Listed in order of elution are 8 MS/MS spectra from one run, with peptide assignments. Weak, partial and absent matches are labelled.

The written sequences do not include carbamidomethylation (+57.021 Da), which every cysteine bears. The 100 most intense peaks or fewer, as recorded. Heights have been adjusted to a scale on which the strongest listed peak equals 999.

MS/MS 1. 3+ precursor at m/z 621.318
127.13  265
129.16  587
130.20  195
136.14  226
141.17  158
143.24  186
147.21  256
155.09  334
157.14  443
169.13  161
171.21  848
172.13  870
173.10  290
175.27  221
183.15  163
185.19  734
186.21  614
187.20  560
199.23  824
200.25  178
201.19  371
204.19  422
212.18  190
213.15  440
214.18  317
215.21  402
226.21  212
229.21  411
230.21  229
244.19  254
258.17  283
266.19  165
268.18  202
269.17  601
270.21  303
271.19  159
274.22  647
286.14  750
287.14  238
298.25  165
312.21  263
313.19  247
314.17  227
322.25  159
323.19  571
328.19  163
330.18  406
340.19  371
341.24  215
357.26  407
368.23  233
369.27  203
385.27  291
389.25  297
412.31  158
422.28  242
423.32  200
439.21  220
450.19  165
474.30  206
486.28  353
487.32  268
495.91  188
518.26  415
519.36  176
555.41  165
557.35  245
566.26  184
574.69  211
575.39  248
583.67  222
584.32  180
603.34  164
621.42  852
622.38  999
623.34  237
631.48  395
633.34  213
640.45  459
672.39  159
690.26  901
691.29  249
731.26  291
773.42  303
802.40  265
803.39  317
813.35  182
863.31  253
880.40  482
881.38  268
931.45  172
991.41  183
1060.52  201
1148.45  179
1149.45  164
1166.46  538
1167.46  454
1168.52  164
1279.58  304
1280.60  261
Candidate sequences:
  GNNVVVLGTQW[Trp->Kynurenin]GDEGKGK: fairly confident, 90%
Assignments:
147.21: y1
204.19: y2
389.25: y4
518.26: y5
633.34: y6
690.26: y7
880.40: y8
555.41: y10^2+
1166.46: y11
583.67: y11^2+
1279.58: y12
640.45: y12^2+
172.13: b2
286.14: b3
385.27: b4
129.16: y1-H2O
863.31: y8-NH3
268.18: b3-H2O
566.26: b6-NH3
258.17: a3
519.36: y5 M+1
691.29: y7 M+1
881.38: y8 M+1
1167.46: y11 M+1
1280.60: y12 M+1

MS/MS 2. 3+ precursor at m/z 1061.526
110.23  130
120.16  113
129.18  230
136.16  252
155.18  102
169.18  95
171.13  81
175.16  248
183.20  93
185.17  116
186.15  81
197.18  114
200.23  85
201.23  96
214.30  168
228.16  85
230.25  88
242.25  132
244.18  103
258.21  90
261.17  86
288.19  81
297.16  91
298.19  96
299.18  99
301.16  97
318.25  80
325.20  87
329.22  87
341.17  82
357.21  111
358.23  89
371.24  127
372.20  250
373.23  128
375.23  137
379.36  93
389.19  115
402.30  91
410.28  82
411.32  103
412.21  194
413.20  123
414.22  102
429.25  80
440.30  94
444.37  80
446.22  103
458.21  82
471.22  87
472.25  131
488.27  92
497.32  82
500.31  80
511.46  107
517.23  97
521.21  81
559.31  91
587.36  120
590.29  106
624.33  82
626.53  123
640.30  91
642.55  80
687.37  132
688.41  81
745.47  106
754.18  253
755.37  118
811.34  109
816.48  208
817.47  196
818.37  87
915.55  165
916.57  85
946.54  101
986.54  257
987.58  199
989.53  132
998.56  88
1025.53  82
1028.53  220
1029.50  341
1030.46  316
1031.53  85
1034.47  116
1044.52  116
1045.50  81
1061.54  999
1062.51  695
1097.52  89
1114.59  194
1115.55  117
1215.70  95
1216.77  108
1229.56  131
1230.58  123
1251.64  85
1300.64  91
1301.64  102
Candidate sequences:
  QIM[Oxidation]VYTHDSIGLGEDGPTHQAVEQLASLR with an M+1 precursor: confident, 99%
Assignments:
175.16: y1
288.19: y2
375.23: y3
446.22: y4
559.31: y5
687.37: y6
816.48: y7
915.55: y8
986.54: y9
1114.59: y10
1251.64: y11
626.53: y11^2+
754.18: y14^2+
811.34: y15^2+
989.53: y19^2+
1215.70: y23^2+
242.25: b2
389.19: b3
488.27: b4
1034.47: b19^2+
429.25: y4-NH3
471.22: b4-NH3
1025.53: b19-H2O^2+
110.23: H immonium
136.16: Y immonium
916.57: y8 M+1
987.58: y9 M+1
1115.55: y10 M+1

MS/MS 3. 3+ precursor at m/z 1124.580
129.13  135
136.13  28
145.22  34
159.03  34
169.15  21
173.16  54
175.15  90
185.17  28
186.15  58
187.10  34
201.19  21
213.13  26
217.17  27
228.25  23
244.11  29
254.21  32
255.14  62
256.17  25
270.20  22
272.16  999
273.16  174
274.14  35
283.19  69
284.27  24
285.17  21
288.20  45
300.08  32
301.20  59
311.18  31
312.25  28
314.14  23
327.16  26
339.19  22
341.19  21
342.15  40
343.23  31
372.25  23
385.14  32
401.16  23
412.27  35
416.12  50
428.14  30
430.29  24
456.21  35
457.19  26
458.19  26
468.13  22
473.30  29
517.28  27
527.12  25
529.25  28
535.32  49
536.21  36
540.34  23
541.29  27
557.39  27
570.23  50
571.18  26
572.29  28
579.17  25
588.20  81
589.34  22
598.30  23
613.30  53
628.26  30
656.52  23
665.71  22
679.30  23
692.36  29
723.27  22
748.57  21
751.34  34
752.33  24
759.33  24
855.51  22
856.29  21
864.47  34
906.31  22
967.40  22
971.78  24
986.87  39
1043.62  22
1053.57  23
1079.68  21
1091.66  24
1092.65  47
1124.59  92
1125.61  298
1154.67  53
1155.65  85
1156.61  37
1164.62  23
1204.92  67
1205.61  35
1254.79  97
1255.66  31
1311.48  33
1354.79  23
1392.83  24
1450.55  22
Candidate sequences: unassigned

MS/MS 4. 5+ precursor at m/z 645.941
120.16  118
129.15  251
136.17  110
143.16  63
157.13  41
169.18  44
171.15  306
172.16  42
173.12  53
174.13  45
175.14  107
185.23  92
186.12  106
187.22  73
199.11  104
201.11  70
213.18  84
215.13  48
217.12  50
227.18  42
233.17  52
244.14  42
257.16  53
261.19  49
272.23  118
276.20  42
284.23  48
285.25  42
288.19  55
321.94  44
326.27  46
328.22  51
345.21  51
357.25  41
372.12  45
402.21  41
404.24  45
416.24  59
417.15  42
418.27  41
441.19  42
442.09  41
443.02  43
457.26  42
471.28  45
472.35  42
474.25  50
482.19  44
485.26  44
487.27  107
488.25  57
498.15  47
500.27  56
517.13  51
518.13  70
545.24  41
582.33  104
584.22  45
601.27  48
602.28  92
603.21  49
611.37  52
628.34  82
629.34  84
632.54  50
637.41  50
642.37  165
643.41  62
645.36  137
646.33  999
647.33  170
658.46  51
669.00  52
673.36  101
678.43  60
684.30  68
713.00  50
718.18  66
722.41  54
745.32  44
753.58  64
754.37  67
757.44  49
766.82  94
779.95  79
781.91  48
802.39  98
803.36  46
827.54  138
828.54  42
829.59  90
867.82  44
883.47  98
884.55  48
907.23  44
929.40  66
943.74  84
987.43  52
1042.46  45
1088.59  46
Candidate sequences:
  VVSGGTDN[Deamidated]HLFLVDLVDKNLTGKEADAALGR: tentative, 60%
  VVSGGTDNHLFLVDLVDKNLTGKEADAALGR with an M+1 precursor: doubtful, 20%
  another sequence or form: doubtful, 20%
Assignments for the first candidate:
175.14: y1
345.21: y3
416.24: y4
487.27: y5
602.28: y6
673.36: y7
802.39: y8
987.43: y10
1088.59: y11
779.95: y15^2+
829.59: y16^2+
943.74: y18^2+
199.11: b2
157.13: y1-H2O
215.13: y2-NH3
328.22: y3-NH3
171.15: a2
642.37: p-H2O^5+
120.16: F immonium
803.36: y8 M+1

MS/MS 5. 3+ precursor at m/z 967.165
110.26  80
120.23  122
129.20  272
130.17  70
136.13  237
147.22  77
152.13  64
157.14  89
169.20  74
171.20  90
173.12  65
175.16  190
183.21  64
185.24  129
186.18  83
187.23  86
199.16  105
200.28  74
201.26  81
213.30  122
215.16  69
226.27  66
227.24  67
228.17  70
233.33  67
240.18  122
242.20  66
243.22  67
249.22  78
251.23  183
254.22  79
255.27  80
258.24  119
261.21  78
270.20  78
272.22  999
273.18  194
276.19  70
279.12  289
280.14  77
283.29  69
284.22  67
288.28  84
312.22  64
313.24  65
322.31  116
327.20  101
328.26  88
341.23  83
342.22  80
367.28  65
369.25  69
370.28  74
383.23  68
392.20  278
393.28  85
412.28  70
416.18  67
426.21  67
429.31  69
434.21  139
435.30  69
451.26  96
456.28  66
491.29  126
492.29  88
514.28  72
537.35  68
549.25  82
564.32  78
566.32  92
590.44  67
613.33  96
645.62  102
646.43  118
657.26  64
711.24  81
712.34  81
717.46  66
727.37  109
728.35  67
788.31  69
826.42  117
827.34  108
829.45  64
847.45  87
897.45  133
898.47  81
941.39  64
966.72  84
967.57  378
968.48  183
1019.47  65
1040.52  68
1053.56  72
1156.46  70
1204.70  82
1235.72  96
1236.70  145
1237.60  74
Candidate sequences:
  DYLVVATTRPETLLGDTGVAVNPEDPR with an M+1 precursor: fairly confident, 90%
Assignments:
175.16: y1
272.22: y2
613.33: y5
727.37: y6
826.42: y7
897.45: y8
1053.56: y10
1204.70: y23^2+
279.12: b2
392.20: b3
491.29: b4
590.44: b5
157.14: y1-H2O
254.22: y2-H2O
369.25: y3-H2O
370.28: y3-NH3
261.21: b2-H2O
136.13: Y immonium
393.28: b3 M+1
728.35: y6 M+1
898.47: y8 M+1

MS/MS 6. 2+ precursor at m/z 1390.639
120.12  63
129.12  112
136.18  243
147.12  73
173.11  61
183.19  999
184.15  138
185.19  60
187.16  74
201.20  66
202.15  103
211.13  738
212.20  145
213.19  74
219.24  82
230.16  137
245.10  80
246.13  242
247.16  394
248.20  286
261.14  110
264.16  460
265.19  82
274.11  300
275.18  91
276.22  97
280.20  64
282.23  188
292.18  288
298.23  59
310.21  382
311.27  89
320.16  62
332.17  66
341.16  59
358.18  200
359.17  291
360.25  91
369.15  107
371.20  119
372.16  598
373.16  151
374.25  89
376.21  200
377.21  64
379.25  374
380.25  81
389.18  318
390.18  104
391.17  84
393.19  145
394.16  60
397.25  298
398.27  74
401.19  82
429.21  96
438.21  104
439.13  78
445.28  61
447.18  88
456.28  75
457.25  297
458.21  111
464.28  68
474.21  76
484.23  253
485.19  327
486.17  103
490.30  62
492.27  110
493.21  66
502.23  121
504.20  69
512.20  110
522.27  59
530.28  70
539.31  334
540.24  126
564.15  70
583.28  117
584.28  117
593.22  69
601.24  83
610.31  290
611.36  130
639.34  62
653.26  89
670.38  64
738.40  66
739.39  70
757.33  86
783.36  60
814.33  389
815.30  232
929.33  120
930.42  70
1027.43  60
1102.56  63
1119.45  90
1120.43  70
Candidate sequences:
  QYPIVSIEDGLDESDW[Trp->Kynurenin]DGFAYQTK: fairly confident, 85%
  another sequence or form: doubtful, 15%
Assignments:
147.12: y1
248.20: y2
376.21: y3
539.31: y4
610.31: y5
757.33: y6
814.33: y7
929.33: y8
1119.45: y9
292.18: b2
389.18: b3
502.23: b4
601.24: b5
1102.56: b10
129.12: y1-H2O
230.16: y2-H2O
358.18: y3-H2O
359.17: y3-NH3
522.27: y4-NH3
593.22: y5-NH3
739.39: y6-H2O
274.11: b2-H2O
371.20: b3-H2O
372.16: b3-NH3
484.23: b4-H2O
485.19: b4-NH3
583.28: b5-H2O
670.38: b6-H2O
1027.43: b9-H2O
264.16: a2
474.21: a4
120.12: F immonium
136.18: Y immonium
360.25: y3-NH3 M+1
373.16: b3-NH3 M+1
377.21: y3 M+1
390.18: b3 M+1
486.17: b4-NH3 M+1
540.24: y4 M+1
611.36: y5 M+1
815.30: y7 M+1
1120.43: y9 M+1

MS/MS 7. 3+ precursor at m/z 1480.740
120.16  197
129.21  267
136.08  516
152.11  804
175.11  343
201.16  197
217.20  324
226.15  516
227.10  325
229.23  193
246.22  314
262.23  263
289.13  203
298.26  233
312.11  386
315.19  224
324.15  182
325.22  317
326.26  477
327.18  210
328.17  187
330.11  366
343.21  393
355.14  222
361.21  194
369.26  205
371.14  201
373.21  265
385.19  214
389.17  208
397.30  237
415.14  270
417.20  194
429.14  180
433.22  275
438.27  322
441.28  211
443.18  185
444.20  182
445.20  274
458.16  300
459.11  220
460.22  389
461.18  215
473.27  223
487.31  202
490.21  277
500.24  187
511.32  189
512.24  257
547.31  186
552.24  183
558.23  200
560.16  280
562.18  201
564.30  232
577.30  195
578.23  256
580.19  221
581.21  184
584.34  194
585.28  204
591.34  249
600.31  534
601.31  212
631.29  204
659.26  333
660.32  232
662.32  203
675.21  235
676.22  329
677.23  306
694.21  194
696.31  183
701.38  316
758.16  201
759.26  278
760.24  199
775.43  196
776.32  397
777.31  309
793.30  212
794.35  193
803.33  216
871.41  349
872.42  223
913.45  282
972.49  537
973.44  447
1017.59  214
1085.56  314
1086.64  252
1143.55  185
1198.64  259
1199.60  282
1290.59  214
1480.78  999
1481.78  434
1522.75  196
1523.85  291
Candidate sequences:
  TDSEFNVIGEPEVFYCKPADDYLPQPGAVLITGITPQEAR with an M+3 precursor: fairly confident, 85%
  another sequence or form: doubtful, 15%
Assignments:
175.11: y1
246.22: y2
600.31: y5
701.38: y6
871.41: y8
972.49: y9
1085.56: y10
1198.64: y11
1522.75: y15
433.22: b4
580.19: b5
694.21: b6
793.30: b7
415.14: b4-H2O
562.18: b5-H2O
676.22: b6-H2O
776.32: b7-NH3
552.24: a5
1290.59: a12
217.20: b2 or b4^2+
120.16: F immonium
136.08: Y immonium
601.31: y5 M+1
872.42: y8 M+1
1086.64: y10 M+1

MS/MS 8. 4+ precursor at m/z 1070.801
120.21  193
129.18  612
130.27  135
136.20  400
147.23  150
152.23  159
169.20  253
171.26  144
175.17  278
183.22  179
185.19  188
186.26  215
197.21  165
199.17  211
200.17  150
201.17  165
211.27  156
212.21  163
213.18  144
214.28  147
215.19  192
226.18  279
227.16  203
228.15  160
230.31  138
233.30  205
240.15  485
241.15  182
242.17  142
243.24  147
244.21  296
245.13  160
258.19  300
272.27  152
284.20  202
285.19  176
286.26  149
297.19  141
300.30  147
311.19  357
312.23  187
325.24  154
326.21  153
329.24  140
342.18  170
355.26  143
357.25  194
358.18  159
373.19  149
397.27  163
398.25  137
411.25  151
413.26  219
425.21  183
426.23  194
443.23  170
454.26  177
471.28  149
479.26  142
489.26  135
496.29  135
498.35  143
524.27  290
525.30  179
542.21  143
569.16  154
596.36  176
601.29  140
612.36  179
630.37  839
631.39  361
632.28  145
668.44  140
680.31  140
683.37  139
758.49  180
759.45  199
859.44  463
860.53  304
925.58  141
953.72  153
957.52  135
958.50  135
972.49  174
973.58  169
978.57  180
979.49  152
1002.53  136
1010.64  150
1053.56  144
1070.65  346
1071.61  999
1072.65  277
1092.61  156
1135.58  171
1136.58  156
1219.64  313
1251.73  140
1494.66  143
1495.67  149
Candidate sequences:
  EQANVALM[Oxidation]FLTGRDNEVDKILGLEIGADDYITKPFN[Deamidated]PR: leaning, 70%
  EQANVALM[Oxidation]FLTGRDNEVDKILGLEIGADDYITKPFNPR with an M+1 precursor: doubtful, 20%
Assignments for the first candidate:
175.17: y1
272.27: y2
631.39: y5
759.45: y6
860.53: y7
973.58: y8
1251.73: y10
925.58: y16^2+
1495.67: y26^2+
258.19: b2
329.24: b3
443.23: b4
240.15: b2-H2O
311.19: b3-H2O
425.21: b4-H2O
426.23: b4-NH3
524.27: b5-H2O
596.36: b6-NH3
1002.53: b9-H2O
120.21: F immonium
136.20: Y immonium
632.28: y5 M+1

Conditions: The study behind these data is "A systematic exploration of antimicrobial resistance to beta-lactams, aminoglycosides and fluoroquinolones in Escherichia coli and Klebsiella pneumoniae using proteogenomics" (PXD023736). Sample source (organism): Escherichia coli. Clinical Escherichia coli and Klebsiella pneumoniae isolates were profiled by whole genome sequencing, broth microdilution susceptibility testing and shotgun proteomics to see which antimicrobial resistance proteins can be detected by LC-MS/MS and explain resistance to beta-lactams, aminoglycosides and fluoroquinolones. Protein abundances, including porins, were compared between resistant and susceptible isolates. Experimental condition: material: cell pellet; medium: Mueller-Hinton II broth; time: overnight culture. enzyme=trypsin. MS instrument: Orbitrap Fusion Lumos | fragmentation: HCD. Fragment tolerance: 0.5 m/z.